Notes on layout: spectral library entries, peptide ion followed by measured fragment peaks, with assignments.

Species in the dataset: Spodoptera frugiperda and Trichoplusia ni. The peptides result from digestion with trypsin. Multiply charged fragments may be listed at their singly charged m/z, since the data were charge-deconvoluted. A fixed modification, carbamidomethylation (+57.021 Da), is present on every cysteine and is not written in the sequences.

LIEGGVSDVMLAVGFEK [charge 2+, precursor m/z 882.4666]
(110.071;53) (120.081;116)[F immonium] (129.102;209)[y1-H2O] (130.086;69)[y1-NH3] (133.061;119)
(136.076;136) (147.113;147)[y1] (157.133;56)[int LA-CO] (169.061;46)[int EG-H2O] (175.119;76)
(183.113;95) (185.128;50)[int LA] (185.165;86) (187.071;44)[int EG] (198.087;67)
(199.180;999)[a2] (201.123;68) (204.098;41) (211.144;43) (213.159;73)
(215.139;51)[int IE-CO] (216.098;43) (227.102;40) (227.175;377)[b2] (228.134;42)[int AVG]
(243.133;84)[int IE] (244.092;133)[int EGG] (254.150;182) (258.145;90)[y2-H2O] (272.159;91)
(276.152;129)[y2] (297.155;165) (300.154;46)[int IEG] (302.133;62)[int VSD] (315.166;116)
(325.150;94) (329.181;42) (340.187;68) (343.160;98)[int EGGV] (357.177;86)[int IEGG]
(411.223;59) (423.225;67)[y3] (456.245;60) (480.245;381)[y4] (527.210;40)
(546.261;42) (572.319;45) (573.321;113) (579.313;246)[y5] (599.284;40)
(617.294;86) (626.275;55) (644.289;46) (650.350;272)[y6] (763.435;134)[y7]
(830.408;61) (894.475;185)[y8] (902.448;50) (993.541;93)[y9] (1001.523;39)
(1108.568;81)[y10] (1195.602;274)[y11] (1408.712;101)[y14] (1537.754;79)[y15]
Posterior probability: 99%